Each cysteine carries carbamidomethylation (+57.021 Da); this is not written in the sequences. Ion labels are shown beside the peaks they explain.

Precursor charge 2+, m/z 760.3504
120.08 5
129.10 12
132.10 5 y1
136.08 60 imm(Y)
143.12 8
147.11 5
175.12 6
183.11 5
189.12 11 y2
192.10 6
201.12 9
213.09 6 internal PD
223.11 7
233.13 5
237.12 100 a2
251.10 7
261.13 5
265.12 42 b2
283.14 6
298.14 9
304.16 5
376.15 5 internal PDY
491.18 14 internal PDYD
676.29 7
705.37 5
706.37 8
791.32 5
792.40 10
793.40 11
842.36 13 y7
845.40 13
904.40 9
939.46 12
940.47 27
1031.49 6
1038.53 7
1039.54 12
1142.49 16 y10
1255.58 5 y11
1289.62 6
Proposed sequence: TYIN[+0.9840]GKPDYDYGL (prob. 70%)
Neutral mass: 1518.686 Da

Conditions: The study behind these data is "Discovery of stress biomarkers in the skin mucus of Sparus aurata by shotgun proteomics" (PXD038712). The sample was taken from Sparus aurata. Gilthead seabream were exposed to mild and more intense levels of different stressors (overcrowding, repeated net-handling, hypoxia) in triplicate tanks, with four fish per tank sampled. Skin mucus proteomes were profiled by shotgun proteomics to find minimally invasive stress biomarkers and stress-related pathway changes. Peptides were generated by digestion with trypsin. Measured on Q Exactive.